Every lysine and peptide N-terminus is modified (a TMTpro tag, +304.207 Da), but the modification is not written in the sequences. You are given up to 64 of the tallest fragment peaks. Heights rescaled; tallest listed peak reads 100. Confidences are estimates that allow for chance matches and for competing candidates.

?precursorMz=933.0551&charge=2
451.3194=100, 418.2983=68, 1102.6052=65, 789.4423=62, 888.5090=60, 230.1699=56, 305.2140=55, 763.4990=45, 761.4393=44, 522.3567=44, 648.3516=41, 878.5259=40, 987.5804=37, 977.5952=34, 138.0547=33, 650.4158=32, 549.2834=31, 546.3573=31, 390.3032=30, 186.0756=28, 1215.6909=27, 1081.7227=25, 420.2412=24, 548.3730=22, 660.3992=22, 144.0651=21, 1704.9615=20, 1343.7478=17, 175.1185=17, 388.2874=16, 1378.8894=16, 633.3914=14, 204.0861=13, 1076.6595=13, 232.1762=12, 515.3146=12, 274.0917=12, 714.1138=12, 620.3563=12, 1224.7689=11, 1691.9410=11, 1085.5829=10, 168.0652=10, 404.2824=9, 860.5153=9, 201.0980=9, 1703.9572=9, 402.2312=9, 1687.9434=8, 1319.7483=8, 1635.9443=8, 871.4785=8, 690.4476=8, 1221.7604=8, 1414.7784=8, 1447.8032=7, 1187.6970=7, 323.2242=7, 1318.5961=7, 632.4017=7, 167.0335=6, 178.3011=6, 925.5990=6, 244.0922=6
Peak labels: 451.32 is y1, 522.36 is y2, 650.42 is y3, 763.50 is y4, 878.53 is y5, 977.60 is y6, 1076.66 is y7, 1319.75 is y9, 1447.80 is y10, 418.30 is b1, 546.36 is b2, 660.40 is b3, 789.44 is b4, 888.51 is b5, 987.58 is b6, 1102.61 is b7, 1215.69 is b8, 1343.75 is b9, 1414.78 is b10, 633.39 is y3-NH3, 860.52 is y5-H2O, 1187.70 is y8-H2O, 871.48 is b5-NH3, 1085.58 is b7-NH3, 390.30 is a1, 632.40 is a3, 244.09 is internal NE, 305.21 is tag ion
Assignment: LQNEVVDLQAK
Confidence: very high, 99%
Other contenders: none
Molecular formula: C70[13C]14H143N17[15N]4O25
Precursor mass error: +2.2 ppm
Explained intensity: 59%
Cleavages seen: 10 of 10
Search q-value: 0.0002
Taxon: Mus musculus

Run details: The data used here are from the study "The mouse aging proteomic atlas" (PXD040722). Sampled organism(s): Mus musculus. Recorded for this sample: strain: C57BL/6J; genotype: wild type; mixed in run: ages 6, 15, 24 and 30 months. Enzyme used for proteolysis: trypsin. Acquired on Orbitrap Fusion Lumos.